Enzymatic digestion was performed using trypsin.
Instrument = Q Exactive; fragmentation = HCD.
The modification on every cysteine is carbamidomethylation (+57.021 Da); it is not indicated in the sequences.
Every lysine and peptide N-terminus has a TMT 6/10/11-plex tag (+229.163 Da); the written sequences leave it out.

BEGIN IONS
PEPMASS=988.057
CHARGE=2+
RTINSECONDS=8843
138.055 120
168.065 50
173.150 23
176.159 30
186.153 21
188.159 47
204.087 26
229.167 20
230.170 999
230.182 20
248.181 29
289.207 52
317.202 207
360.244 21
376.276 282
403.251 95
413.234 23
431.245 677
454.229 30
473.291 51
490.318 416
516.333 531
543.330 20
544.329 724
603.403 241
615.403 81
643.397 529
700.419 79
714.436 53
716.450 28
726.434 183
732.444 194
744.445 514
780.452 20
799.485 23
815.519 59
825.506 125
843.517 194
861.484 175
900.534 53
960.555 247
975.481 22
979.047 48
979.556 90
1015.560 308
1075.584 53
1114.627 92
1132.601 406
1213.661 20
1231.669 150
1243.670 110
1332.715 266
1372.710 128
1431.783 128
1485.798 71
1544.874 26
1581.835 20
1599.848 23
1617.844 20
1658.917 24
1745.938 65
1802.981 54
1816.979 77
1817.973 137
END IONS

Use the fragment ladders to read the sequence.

A precursor at m/z 988.057 with charge 2+ means a neutral mass of 1974.099 Da.

The y series goes from the C-terminus, and its starting value is water plus a proton (19.018):
y1 376.276: +357.258 = K(+229.16)
y2 490.318: +114.042 = N
y3 603.403: +113.085 = L/I
y4 732.444: +129.041 = E
y5 861.484: +129.040 = E
y6 960.555: +99.071 = V
y7 1075.584: +115.029 = D
y8 1132.601: +57.017 = G
y9 1231.669: +99.068 = V
y10 1332.715: +101.046 = T
y11 1431.783: +99.068 = V
y12 1544.874: +113.091 = L/I
y13 1658.917: +114.043 = N
The gap from the last y ion to the whole peptide (MH+) is 316.19, which corresponds to S with the terminal +229.16

Reading the b ions from the N-terminus, with a proton (1.007) as the start:
b1 317.202: +316.195 = S with the terminal +229.16
b2 431.245: +114.043 = N
b3 544.329: +113.084 = L/I
b4 643.397: +99.068 = V
b5 744.445: +101.048 = T
b6 843.517: +99.072 = V
b7 900.534: +57.017 = G
b8 1015.560: +115.026 = D
b9 1114.627: +99.067 = V
b10 1243.670: +129.043 = E
b11 1372.710: +129.040 = E
b12 1485.798: +113.088 = L/I
b13 1599.848: +114.050 = N
Remainder from the last b ion to MH+ minus water: 357.25 = K(+229.16)

Calculated mass 1974.104 Da; matched peptide SNIVTVGDVEEINK. The mass differences alone cannot distinguish L from I.

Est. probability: 0.99
Peak annotations: 376.276 y1, 490.318 y2, 603.403 y3, 732.444 y4, 861.484 y5, 960.555 y6, 1075.584 y7, 1132.601 y8, 1231.669 y9, 1332.715 y10, 1431.783 y11, 1544.874 y12, 1658.917 y13, 317.202 b1, 431.245 b2, 544.329 b3, 643.397 b4, 744.445 b5, 843.517 b6, 900.534 b7, 1015.560 b8, 1114.627 b9, 1243.670 b10, 1372.710 b11, 1485.798 b12, 1599.848 b13, 473.291 y2-NH3, 714.436 y4-H2O, 1213.661 y9-H2O, 413.234 b2-H2O, 726.434 b5-H2O, 825.506 b6-H2O, 1581.835 b13-H2O, 289.207 a1, 403.251 a2, 516.333 a3, 615.403 a4, 716.450 a5, 815.519 a6, 979.047 parent-H2O++, 230.170 tag ion, 979.556 parent-H2O++ iso1